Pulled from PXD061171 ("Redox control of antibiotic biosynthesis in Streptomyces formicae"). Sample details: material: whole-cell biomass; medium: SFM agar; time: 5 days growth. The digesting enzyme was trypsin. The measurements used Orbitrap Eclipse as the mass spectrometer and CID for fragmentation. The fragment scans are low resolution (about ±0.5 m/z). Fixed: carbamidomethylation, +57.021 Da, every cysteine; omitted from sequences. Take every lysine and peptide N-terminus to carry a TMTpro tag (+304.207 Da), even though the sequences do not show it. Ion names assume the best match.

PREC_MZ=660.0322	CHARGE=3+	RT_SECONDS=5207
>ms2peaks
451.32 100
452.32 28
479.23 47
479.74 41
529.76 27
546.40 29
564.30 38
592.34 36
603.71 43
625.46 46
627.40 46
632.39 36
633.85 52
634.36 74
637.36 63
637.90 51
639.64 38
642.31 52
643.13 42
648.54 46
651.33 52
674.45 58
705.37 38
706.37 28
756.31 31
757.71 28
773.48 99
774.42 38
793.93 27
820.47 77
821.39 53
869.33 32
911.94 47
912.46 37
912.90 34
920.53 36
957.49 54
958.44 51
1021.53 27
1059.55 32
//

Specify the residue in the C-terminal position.
R = arginine.

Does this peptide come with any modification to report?
None to report.

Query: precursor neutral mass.
(m/z − 1.00728) × 3 = 1977.075 Da.

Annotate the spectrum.
y8 2+ at 479.23; y9 2+ at 529.76; b2 at 546.40; y5 at 592.34; y10 2+ at 603.71; b9 2+ at 637.36; b4 at 674.45; y6 at 705.37; b11 2+ at 757.71; b5 at 773.48; b5 M+1 at 774.42; b12 2+ at 793.93; y7 at 820.47; b6 at 920.53; y8 at 957.49; b7 at 1021.53

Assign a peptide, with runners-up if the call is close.
1. LQAGVFTHDLQAAFR: 99%

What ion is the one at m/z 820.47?
m/z 820.47: y7, the last 7 residues (DLQAAFR), charge 1+.

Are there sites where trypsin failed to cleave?
None.